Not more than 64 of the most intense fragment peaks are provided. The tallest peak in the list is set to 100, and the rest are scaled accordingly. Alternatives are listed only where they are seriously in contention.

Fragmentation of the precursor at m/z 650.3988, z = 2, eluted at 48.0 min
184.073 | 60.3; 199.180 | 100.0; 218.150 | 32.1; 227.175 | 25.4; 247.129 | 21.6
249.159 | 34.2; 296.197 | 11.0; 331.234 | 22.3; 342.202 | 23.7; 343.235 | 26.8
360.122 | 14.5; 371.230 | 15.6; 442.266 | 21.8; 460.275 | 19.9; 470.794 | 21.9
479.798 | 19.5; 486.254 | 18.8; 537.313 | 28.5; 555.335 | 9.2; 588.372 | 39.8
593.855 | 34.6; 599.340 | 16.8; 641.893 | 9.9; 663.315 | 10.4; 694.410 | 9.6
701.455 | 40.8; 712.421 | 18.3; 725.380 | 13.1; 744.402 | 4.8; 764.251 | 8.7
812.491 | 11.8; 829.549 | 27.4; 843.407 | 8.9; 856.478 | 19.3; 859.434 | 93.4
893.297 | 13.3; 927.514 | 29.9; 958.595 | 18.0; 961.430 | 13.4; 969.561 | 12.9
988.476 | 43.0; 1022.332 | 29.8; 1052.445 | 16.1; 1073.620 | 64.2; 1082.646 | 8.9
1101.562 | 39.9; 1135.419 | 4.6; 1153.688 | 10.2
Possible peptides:
1. LLDEKIKELAK [confident]
Calculated monoisotopic mass: 1298.7810 Da
Precursor mass error: +1.6 ppm
Backbone bonds with an ion: 10 of 10
From protein: Leucine-rich repeat-containing protein DDB_G0290503 isoform X1 (LOC106569441, A0ABM3CUI0)
Protein's organism: Salmo salar
Fragment annotation: 199.180 a2, 1073.620 y9, 701.455 y6, 588.372 y5, 593.855 y10(2+), 218.150 y2, 537.313 y9(2+), 829.549 y7, 227.175 b2, 342.202 b3, 331.234 y3, 470.794 y8-18(2+), 442.266 y4-18, 460.275 y4, 479.798 y8(2+), 486.254 internal-LDEK, 712.421 b6, 958.595 y8, 599.340 b5, 371.230 internal-EKI, 969.561 b8, 1153.688 b10, 694.410 b6-18, 1082.646 b9
Probable co-eluting peptide: AKIEPVVEEMR (2+), giving 663.315 y5, 859.434 y7, 988.476 y8, 1101.562 y9

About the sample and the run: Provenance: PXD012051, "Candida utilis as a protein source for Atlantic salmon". The material is from Salmo salar. Proteolysis: trypsin. Recorded on Q Exactive.